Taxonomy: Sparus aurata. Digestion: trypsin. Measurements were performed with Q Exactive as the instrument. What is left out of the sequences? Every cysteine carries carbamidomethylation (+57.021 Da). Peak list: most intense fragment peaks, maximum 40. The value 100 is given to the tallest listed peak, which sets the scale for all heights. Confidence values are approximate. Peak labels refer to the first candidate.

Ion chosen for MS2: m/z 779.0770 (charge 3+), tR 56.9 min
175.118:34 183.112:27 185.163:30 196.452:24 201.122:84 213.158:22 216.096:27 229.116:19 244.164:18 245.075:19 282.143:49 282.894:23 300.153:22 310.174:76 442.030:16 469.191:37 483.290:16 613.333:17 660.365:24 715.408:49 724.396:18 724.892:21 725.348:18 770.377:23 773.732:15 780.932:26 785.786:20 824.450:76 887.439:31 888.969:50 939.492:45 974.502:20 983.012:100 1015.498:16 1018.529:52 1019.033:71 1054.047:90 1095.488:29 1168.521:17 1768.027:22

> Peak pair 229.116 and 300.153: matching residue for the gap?
A residue mass of 71.037, that of alanine (A), matches the observed gap of 71.037.

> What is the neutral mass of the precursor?
Result 2334.209 Da; calc: (m/z − 1.00728) × 3.

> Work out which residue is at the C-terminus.
Residue: arginine (R).

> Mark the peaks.
175.118 y1 +R, 660.365 y11^2, 724.396 y12^2 +Q, 780.932 y13^2 +L, 824.450 y14^2 +S, 888.969 y15^2 +E, 939.492 y16^2 +T, 983.012 y17^2 +S, 1018.529 y18^2 +A, 1054.047 y19^2 +A, 229.116 b2 +EV, 300.153 b3 +A, 974.502 y17-NH3^2, 282.143 b3-H2O, 201.122 a2, 724.892 y12^2 13C, 1019.033 y18^2 13C

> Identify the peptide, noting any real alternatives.
EVAASTESLQTSKSEITEIRR
Estimated confidence: 99%

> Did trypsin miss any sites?
missed=2; after K13 and R20.

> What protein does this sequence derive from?
Keratin 15 (krt94, A0A671TYG0), residues 315 to 335.

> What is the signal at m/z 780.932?
m/z 780.932 is identified as y13^2, representing the last 13 residues (LQTSKSEITEIRR), charge 2+.